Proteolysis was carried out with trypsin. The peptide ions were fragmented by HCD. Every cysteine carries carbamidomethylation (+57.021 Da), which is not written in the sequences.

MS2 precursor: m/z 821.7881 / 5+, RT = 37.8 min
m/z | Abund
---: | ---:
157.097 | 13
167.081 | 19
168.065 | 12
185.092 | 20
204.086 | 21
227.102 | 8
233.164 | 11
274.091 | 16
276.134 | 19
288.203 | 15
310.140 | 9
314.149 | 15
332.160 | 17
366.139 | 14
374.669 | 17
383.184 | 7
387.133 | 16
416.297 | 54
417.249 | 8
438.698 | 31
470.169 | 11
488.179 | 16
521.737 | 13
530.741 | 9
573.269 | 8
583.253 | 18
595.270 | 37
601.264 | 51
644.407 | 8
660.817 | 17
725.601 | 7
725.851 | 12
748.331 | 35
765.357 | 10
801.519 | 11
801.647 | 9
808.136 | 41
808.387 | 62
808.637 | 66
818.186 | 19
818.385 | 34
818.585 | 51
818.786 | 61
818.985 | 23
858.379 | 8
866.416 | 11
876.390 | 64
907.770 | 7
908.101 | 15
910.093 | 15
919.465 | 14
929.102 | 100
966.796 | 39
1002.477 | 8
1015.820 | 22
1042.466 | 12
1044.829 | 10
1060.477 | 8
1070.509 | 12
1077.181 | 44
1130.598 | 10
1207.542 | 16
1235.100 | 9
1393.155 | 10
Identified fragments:
157.097  internal-PS-CO
167.081  internal-PS-H2O
185.092  internal-PS
227.102  internal-PE
276.134  internal-FQ
314.149  internal-PSF-H2O
332.160  internal-PSF
387.133  b3
416.297  y3
470.169  b4-H2O
488.179  b4
573.269  a5
583.253  b5-H2O
601.264  b5
644.407  y5
748.331  b6
818.186  prec-H2O 5+
818.385  prec-NH3 5+
818.585  prec-NH3 5+ M+1
818.786  prec-NH3 5+ M+2
818.985  prec-NH3 5+ M+3
858.379  b7-H2O
866.416  y22 3+
876.390  b7
910.093  y23 3+
919.465  y7
929.102  y24 3+
966.796  y25 3+
1015.820  y26 3+
1042.466  b9-H2O
1044.829  y27 3+
1060.477  b9
1070.509  y17 2+
1077.181  y28 3+
1130.598  y9-CH4SO
1207.542  b10
1393.155  y24 2+
Candidate: CPETLFQPSFIGMESAGIHETTYNSIM(+15.99)KCDIDIRK [80%] or CPETLFQPSFIGM(+15.99)ESAGIHETTYNSIMKCDIDIRK [10%]
The site of the modification is ambiguous.